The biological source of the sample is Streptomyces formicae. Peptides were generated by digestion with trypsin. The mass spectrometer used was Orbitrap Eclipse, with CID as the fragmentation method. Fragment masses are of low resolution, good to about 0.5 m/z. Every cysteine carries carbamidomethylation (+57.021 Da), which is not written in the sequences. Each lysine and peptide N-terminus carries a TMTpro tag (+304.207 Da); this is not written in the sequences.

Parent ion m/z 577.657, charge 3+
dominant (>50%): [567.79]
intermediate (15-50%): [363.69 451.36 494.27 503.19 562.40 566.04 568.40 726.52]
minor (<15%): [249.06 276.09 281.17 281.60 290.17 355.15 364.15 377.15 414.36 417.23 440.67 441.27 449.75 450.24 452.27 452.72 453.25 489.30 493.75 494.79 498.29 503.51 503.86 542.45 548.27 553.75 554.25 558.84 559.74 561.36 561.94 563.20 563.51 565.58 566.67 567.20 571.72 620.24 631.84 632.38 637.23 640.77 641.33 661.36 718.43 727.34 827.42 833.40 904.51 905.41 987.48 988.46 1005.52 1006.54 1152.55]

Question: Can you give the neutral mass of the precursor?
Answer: 1729.949 Da; that is (m/z − 1.00728) times 3.

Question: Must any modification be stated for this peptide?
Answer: No, there is none to report.

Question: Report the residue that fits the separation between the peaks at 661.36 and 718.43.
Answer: Gap 57.07: glycine (G), residue mass 57.02.

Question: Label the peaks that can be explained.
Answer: 451.36 (y1 +K), 726.52 (y3 +FQ), 363.69 (y3++), 414.36 (y4++ +T), 449.75 (y5++ +A), 562.40 (b2 +EQ), 661.36 (b3 +V), 718.43 (b4 +G), 833.40 (b5 +D), 417.23 (b5++), 904.51 (b6 +A), 452.72 (b6++), 1005.52 (b7 +T), 503.19 (b7++), 1152.55 (b8 +F), 561.36 (y2-H2O), 987.48 (b7-H2O), 494.27 (b7-H2O++), 567.79 (b8-H2O++), 631.84 (b9-H2O++), 571.72 (parent-H2O+++), 452.27 (y1 isotope), 563.20 (b2 isotope), 727.34 (y3 isotope), 905.41 (b6 isotope), 988.46 (b7-H2O isotope), 1006.54 (b7 isotope)

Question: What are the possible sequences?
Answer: EQVGDATFQK, probability 99%

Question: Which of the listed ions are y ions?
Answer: y1, y3, y4 and y5.

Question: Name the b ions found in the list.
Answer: b2, b3, b4, b5, b6, b7 and b8.

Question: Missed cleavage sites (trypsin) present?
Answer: No.

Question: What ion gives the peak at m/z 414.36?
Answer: m/z 414.36 is identified as y4++, representing the last 4 residues (TFQK), charge 2+.